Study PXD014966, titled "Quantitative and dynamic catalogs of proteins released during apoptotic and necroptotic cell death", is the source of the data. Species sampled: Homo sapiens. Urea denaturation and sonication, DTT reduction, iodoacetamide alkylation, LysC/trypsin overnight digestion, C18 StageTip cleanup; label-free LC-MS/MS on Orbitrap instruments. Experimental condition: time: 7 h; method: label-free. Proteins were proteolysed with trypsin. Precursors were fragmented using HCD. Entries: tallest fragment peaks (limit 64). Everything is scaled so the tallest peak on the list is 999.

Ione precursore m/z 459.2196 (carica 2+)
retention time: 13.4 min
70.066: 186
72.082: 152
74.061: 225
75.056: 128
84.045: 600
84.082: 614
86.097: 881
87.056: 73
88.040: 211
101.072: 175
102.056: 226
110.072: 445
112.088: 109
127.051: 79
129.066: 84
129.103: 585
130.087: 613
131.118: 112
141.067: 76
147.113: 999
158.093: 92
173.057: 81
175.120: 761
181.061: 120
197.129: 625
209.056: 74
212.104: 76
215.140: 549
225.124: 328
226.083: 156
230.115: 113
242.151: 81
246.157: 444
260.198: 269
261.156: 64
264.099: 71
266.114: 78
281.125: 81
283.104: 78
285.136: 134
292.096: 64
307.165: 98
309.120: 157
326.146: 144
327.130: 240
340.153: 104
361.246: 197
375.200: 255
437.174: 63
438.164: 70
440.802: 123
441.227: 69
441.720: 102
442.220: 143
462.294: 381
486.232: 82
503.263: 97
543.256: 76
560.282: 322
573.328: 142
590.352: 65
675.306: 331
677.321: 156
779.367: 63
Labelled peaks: 86.10 [immonium L/I], 175.12 [y1], 84.05 [immonium E-H2O], 215.14 [a2], 246.16 [y2], 675.31 [y6], 225.12 [b2-H2O], 560.28 [y5], 375.20 [y3], 102.06 [a1], 88.04 [immonium D], 101.07 [immonium Q], 112.09 [immonium R-NH3], 340.15 [b3-H2O], 503.26 [y4], 158.09 [y1-NH3], 486.23 [y4-NH3], 543.26 [y5-NH3]
Proposed peptide: ELDGQEAR
Estimated probability: 99%
Close rivals: none close
Mods: none; Formula: C36H60N12O16; Error: -0.4 ppm; Matched intensity: 39%; Residues the ladder does not order: E1-L2